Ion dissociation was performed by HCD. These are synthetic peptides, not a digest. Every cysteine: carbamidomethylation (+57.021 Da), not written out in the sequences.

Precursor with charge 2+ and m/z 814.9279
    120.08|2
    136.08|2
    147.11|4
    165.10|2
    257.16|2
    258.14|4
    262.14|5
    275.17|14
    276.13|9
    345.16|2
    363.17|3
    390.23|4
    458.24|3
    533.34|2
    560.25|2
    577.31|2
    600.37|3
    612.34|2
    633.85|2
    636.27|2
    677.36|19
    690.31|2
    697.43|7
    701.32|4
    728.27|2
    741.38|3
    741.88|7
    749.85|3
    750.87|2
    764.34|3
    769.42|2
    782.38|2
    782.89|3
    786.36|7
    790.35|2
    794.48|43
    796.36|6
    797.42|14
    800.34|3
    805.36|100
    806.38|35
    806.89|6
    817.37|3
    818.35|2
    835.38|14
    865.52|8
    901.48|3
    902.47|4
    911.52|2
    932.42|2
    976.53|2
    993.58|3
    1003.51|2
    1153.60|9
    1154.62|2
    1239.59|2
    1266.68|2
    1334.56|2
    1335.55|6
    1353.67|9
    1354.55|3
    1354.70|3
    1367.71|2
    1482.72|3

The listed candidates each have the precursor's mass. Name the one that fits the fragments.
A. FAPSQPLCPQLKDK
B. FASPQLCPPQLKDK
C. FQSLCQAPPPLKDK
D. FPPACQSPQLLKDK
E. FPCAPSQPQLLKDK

Option C, FQSLCQAPPPLKDK.

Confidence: 99%
Labelled peaks: 120.08: imm F | 147.11: y1 | 262.14: y2 | 276.13: b2 | 345.16: b3-H2O | 363.17: b3 | 390.23: y3 | 458.24: b4-H2O | 577.31: y10++ | 600.37: y5 | 633.85: y11++ | 636.27: b5 | 677.36: y12++ | 697.43: y6 | 741.38: y13++ | 741.88: b13++ | 764.34: b6 | 794.48: y7 | 817.37: b7-H2O | 818.35: b7-NH3 | 835.38: b7 | 865.52: y8 | 932.42: b8 | 976.53: y9-NH3 | 993.58: y9 | 1153.60: y10 | 1266.68: y11 | 1367.71: b12 | 1482.72: b13